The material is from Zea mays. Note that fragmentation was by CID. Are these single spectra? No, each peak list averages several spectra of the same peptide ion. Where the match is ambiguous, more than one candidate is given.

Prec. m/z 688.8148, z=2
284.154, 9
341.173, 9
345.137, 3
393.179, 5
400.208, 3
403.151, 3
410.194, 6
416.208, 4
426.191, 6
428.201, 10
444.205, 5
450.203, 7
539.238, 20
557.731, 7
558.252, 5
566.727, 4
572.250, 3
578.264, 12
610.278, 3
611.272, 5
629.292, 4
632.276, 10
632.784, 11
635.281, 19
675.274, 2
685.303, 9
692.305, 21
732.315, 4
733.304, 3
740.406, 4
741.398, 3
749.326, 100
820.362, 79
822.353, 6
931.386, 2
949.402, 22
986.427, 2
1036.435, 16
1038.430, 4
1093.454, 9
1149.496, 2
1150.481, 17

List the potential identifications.
1. (ac)-AIGGSEAGGGGAGSMR 99%

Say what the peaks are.
284.154 is b3+; 341.173 is b4+; 345.137 is int. GSEA; 393.179 is y3+; 400.208 is a5+; 410.194 is b5-H2O+; 428.201 is b5+; 450.203 is y4+; 539.238 is b6-H2O+; 566.727 is y14-H2O++; 578.264 is y6+; 610.278 is b7-H2O+; 632.276 is y15++; 632.784 is y15++ iso1; 635.281 is y7+; 675.274 is y8-NH3+; 685.303 is b8+; 692.305 is y8+; 732.315 is y9-NH3+; 749.326 is y9+; 820.362 is y10+; 931.386 is y11-H2O+; 949.402 is y11+; 1036.435 is y12+; 1093.454 is y13+; 1150.481 is y14+

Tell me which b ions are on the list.
b3, b4, b5 and b8.

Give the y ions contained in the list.
y3, y4, y6, y7, y8, y9, y10, y11, y12, y13, y14 and y15.

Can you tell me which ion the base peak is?
m/z 749.326, ion y9+, the last 9 residues (GGGGAGSMR), charge 1+.